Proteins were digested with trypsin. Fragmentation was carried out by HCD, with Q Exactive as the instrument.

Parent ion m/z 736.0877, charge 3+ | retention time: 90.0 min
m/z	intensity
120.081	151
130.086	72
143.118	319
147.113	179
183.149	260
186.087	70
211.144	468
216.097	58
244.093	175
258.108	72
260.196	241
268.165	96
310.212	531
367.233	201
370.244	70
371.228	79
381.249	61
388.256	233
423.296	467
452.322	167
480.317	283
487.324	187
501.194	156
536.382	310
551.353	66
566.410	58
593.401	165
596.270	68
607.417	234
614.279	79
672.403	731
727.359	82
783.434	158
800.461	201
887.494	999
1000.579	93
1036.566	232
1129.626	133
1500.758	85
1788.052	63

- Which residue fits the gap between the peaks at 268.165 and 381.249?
  The gap amounts to 113.084; the matching residue is leucine or isoleucine (L/I) at residue mass 113.084.

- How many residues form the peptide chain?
  It has 21 residues.

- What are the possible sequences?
  1. GIPLVIIAGDQELSQGQVQLK (confidence 99%)

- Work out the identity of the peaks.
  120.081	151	?
130.086	72	y1-NH3
143.118	319	a2
147.113	179	y1
183.149	260	internal IP-CO
186.087	70	internal QG
211.144	468	internal IP
216.097	58	internal SQ
244.093	175	internal DQ
258.108	72	internal QE
260.196	241	y2
268.165	96	b3
310.212	531	internal PLV
367.233	201	?
370.244	70	y3-H2O
371.228	79	y3-NH3
381.249	61	b4
388.256	233	y3
423.296	467	internal IPLV
452.322	167	a5
480.317	283	b5
487.324	187	y4
501.194	156	?
536.382	310	internal PLVII
551.353	66	?
566.410	58	?
593.401	165	b6
596.270	68	?
607.417	234	internal PLVIIA
614.279	79	?
672.403	731	y6
727.359	82	?
783.434	158	y7-NH3
800.461	201	y7
887.494	999	y8
1000.579	93	y9
1036.566	232	?
1129.626	133	y10
1500.758	85	y14
1788.052	63	?

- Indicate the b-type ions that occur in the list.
  b3, b4, b5 and b6.

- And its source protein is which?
  Histidine--tRNA ligase (hisS, A0A2K8U300), residues 416 to 436.